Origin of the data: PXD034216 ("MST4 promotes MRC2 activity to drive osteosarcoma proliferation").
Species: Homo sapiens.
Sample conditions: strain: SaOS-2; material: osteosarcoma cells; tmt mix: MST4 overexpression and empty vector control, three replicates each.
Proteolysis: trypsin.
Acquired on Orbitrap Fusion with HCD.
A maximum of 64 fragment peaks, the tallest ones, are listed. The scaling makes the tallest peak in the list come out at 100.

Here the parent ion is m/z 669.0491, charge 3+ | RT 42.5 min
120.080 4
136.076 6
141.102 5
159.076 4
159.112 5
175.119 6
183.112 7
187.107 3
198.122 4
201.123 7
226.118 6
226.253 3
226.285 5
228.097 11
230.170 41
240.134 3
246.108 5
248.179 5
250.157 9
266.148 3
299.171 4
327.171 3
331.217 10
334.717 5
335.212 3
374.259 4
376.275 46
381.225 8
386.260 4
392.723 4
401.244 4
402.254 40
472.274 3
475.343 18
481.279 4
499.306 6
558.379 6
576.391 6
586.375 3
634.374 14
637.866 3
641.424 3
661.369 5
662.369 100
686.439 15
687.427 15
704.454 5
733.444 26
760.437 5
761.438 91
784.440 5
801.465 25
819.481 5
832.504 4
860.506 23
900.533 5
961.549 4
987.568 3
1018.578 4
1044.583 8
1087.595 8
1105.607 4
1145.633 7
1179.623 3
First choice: none found
Measured neutral mass: 2004.125 Da